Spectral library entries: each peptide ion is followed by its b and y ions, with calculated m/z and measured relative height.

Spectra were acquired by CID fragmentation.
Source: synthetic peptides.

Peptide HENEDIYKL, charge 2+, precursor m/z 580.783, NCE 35
255.601,0.01 b4++
260.197,0.18 y2+
267.109,0.12 b2+
313.114,0.01 b5++
326.189,0.01 y5++
369.656,0.01 b6++
381.152,0.01 b3+
423.260,0.12 y3+
451.188,0.01 b7++
510.194,0.06 b4+
515.235,0.02 b8++
536.344,0.20 y4+
625.221,0.36 b5+
651.371,0.04 y5+
738.305,0.54 b6+
780.414,0.02 y6+
894.457,0.21 y7+
901.369,1.00 b7+
1023.499,0.13 y8+
1029.464,0.06 b8+

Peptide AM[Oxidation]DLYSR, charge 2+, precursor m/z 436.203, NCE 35
175.119,0.02 y1+
219.080,0.14 b2+
262.151,0.14 y2+
334.107,0.14 b3+
400.684,0.14 y6++
425.214,0.29 y3+
447.191,0.07 b4+
538.298,0.16 y4+
610.254,0.06 b5+
653.325,1.00 y5+
697.286,0.01 b6+
800.361,0.01 y6+

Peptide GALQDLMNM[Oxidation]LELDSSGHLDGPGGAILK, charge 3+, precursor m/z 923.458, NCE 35
370.208,0.03 b4+
373.281,0.01 y3+
444.318,0.01 y4+
485.235,0.03 b5+
501.340,0.01 y5+
539.306,0.02 y11++
598.320,0.12 b6+
611.333,0.04 y13++
654.849,0.08 y14++
712.362,0.23 y15++
712.435,0.23 y8+
729.360,0.11 b7+
768.904,0.09 y16++
827.462,0.04 y9+
833.426,0.07 y17++
843.403,0.32 b8+
889.968,0.15 y18++
940.546,0.05 y10+
963.485,0.14 y19++
971.456,0.03 b18++
990.438,0.03 b9+
1020.507,0.78 y20++
1028.969,0.05 b19++
1057.480,0.01 b20++
1077.605,0.05 y11+
1086.027,1.00 y21++
1103.522,0.03 b10+
1134.517,0.05 b22++
1134.627,0.05 y12+
1142.569,0.42 y22++
1163.028,0.01 b23++
1198.547,0.03 b24++
1200.083,0.71 y23++
1221.659,0.03 y13+
1232.565,0.03 b11+
1308.691,0.01 y14+
1320.654,0.04 y25++
1345.649,0.03 b12+
1423.718,0.01 y15+
1460.676,0.02 b13+
1536.802,0.01 y16+
1547.708,0.01 b14+
1665.844,0.01 y17+